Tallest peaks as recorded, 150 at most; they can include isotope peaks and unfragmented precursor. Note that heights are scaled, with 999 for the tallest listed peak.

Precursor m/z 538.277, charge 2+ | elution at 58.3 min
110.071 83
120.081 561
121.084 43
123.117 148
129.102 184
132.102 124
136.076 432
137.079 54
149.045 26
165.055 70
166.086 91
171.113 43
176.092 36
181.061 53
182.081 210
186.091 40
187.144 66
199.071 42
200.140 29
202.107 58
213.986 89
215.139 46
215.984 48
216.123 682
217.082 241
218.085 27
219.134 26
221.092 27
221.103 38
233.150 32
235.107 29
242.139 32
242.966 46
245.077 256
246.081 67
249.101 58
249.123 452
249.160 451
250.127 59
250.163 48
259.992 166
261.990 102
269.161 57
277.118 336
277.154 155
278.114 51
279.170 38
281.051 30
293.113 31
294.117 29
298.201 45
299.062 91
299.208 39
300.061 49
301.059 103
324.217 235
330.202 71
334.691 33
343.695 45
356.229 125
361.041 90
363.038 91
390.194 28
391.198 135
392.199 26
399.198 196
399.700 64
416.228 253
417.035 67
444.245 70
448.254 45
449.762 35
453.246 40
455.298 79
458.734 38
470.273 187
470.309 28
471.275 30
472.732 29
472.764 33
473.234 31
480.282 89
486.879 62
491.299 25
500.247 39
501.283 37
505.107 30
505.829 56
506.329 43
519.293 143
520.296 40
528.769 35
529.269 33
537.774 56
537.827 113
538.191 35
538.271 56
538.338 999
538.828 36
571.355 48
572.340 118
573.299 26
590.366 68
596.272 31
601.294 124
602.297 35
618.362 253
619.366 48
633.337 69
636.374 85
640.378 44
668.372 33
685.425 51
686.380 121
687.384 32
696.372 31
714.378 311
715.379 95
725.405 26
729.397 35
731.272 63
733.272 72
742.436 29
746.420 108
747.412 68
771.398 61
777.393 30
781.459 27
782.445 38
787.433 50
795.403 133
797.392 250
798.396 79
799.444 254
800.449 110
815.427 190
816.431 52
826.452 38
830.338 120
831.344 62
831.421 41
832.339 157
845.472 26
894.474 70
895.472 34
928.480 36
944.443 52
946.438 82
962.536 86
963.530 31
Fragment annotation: 120.081 (imm. F), 121.084 (imm. F iso1), 136.076 (imm. Y), 137.079 (imm. Y iso1), 182.081 (y1), 249.123 (a2), 250.127 (a2 iso1), 277.118 (b2), 299.208 (internal-VKA), 356.229 (internal-GVKA), 448.254 (internal-YGVK), 480.282 (y4), 596.272 (b5), 636.374 (y6), 777.393 (b7-18), 795.403 (b7), 799.444 (y7), 800.449 (y7 iso1), 894.474 (b8), 895.472 (b8 iso1), 928.480 (y8)
Best match: FEYGVKAVY
How sure: almost certain
Modified residues: none | Molecular formula: C53H74N10O14 | Matched intensity: 22% | Bonds covered: 6 of 8 | Organism: Homo sapiens
Probably mixed in: IYNLKNPTL (2+), giving 132.102 (y1), 233.150 (y2), 277.154 (b2), 330.202 (y3), 391.198 (b3), 444.245 (y4), 572.340 (y5), 685.425 (y6), 746.420 (b6), 962.536 (y8)

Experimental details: Source species: Homo sapiens. Recorded for this sample: extract: HLA-I bound peptides (immunoprecipitation). The samples were not digested with a protease. The spectra come from Orbitrap Fusion Lumos, and fragmentation was by HCD.